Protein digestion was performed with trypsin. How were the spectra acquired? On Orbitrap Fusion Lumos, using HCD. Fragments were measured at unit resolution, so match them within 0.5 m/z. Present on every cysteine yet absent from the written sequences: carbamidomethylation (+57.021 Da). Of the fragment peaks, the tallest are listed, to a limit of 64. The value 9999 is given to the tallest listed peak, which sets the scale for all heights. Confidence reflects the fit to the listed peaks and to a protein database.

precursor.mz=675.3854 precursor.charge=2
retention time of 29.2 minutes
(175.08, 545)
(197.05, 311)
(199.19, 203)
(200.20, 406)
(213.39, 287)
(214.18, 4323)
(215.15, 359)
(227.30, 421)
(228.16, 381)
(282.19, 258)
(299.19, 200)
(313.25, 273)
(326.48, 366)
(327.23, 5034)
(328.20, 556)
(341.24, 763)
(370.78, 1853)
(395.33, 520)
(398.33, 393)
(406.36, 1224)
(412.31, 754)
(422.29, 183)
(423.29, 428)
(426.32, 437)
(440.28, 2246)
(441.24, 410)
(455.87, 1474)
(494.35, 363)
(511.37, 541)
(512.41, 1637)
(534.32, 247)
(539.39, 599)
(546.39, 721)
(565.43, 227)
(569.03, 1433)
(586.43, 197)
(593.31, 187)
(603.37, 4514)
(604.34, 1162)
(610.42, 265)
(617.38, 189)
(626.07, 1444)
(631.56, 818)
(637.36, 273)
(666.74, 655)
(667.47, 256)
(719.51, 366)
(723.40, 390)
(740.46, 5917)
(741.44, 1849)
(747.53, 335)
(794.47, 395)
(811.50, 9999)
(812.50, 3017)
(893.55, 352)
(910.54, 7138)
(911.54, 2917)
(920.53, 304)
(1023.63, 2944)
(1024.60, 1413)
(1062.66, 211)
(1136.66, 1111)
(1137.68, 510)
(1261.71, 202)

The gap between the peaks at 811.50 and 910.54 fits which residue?
Gap: 99.04 | Match: valine (V) | Residue mass: 99.07

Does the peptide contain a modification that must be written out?
Modifications to report: none.

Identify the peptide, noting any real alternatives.
VNLLVAHGGSNIR
Est. probability: 99%

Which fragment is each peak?
y8+	811.50
y9+	910.54
y7+	740.46
b3+	327.23
y6+	603.37
b2+	214.18
y8+ iso1	812.50
y10+	1023.63
y9+ iso1	911.54
b4+	440.28
y7++	370.78
y7+ iso1	741.44
y10++	512.41
y9++	455.87
y12++	626.07
y11++	569.03
y10+ iso1	1024.60
y8++	406.36
y6+ iso1	604.34
y11+	1136.66
a4+	412.31
y5+	546.39
b5+	539.39
y1+	175.08
a5+	511.37
y11+ iso1	1137.68
b4-NH3+	423.29
b4+ iso1	441.24
y8-NH3+	794.47
y7-NH3+	723.40
a7+	719.51
y9-NH3+	893.55
b7+	747.53
b2-NH3+	197.05
b6+	610.42
b11+	1062.66
a3+	299.19
y6-NH3+	586.43
b4-H2O+	422.29

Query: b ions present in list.
b2, b3, b4, b5, b6, b7 and b11.

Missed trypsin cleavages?
No site was missed.